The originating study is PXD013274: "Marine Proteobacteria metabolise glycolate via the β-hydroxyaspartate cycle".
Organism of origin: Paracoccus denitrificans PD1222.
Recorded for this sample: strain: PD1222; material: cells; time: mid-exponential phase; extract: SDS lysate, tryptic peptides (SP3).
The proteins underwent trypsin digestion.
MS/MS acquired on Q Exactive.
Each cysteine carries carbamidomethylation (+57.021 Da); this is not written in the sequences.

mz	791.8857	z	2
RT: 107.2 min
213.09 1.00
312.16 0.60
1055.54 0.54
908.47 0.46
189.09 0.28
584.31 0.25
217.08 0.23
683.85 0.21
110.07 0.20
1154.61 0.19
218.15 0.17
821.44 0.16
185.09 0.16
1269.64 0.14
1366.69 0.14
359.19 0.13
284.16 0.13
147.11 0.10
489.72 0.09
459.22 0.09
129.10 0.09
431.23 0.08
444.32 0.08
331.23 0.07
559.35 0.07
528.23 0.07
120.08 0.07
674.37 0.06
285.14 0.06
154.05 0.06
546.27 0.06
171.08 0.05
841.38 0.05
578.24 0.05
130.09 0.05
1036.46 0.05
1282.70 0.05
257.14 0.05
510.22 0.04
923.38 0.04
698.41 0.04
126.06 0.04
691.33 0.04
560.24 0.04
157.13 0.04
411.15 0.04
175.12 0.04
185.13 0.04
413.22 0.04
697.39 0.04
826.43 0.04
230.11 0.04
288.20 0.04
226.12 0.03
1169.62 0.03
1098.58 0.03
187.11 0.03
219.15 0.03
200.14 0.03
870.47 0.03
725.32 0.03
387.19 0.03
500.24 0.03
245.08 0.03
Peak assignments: 147.11 [y1+], 218.15 [y2+], 331.23 [y3+], 444.32 [y4+], 559.35 [y5+], 674.37 [y6+], 821.44 [y7+], 908.47 [y8+], 1055.54 [y9+], 1154.61 [y10+], 1269.64 [y11+], 1366.69 [y12+], 683.85 [y12++], 217.08 [b2+], 528.23 [b5+], 129.10 [y1-H2O+], 130.09 [y1-NH3+], 200.14 [y2-H2O+], 411.15 [b4-H2O+], 510.22 [b5-H2O+], 189.09 [a2+], 500.24 [a5+], 157.13 [internal IA-CO], 185.09 [internal PD-CO], 185.13 [internal IA], 213.09 [internal PD], 312.16 [internal PDV], 459.22 [internal PDVF], 120.08 [imm F]
Peptide: SEPDVFSFDDLIAK
Est. probability: 99%
Also possible: none close
Modified residues: none; Elemental formula: C72H107N15O25; Theoretical neutral mass: 1581.7563 Da; Mass error: +0.4 ppm; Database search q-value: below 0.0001; Protein's organism: Paracoccus denitrificans; Neutral mass: 1581.757 Da; Residues whose order the peaks leave open: S1-E2